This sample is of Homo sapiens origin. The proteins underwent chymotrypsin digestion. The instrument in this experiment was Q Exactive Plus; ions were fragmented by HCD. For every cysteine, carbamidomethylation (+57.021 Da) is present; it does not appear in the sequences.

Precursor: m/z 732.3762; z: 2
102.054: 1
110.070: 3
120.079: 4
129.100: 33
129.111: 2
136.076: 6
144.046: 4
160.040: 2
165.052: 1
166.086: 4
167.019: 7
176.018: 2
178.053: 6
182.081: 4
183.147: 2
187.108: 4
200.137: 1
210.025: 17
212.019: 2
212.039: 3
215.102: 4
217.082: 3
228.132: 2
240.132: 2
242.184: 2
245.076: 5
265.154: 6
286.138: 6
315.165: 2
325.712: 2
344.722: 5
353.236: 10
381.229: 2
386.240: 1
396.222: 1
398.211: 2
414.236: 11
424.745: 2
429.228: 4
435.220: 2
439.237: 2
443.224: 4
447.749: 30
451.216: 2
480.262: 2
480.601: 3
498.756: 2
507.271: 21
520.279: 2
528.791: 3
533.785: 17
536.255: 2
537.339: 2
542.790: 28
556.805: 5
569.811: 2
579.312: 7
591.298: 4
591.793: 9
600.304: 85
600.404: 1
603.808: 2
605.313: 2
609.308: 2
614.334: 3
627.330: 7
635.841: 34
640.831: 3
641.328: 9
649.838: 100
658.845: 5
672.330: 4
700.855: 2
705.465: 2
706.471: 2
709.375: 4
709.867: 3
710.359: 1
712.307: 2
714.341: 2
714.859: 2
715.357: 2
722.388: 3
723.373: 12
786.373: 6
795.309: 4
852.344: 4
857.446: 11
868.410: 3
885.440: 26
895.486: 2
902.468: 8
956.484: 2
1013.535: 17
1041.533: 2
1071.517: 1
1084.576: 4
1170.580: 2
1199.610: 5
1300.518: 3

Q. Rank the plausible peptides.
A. KEREENVKADVF, probability 0.99

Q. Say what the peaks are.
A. Imm-E 102.054; Imm-F 120.079; y1 166.086; int. DV-28 187.108; int. KA 200.137; int. DV 215.102; b2-18 240.132; y2 265.154; int. ADV 286.138; int. KAD 315.165; int. VKAD 414.236; b7^2 443.224; y4 451.216; b8-17^2 498.756; b8^2 507.271; b9-18^2 533.785; b9^2 542.790; y5 579.312; b10-18^2 591.298; b10-17^2 591.793; b10^2 600.304; y10^2 603.808; b11-18^2 640.831; b11-17^2 641.328; b11^2 649.838; b5 672.330; prec-18^2 723.373; b6 786.373; a7 857.446; b7-17 868.410; b7 885.440; b8 1013.535; b9 1084.576; b10 1199.610

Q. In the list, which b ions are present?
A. b5, b6, b7, b8, b9, b10 and b11.

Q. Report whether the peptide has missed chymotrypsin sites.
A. None.

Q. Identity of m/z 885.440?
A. The ion b7 gives the peak at m/z 885.440; it corresponds to the first 7 residues (KEREENV), charge 1+.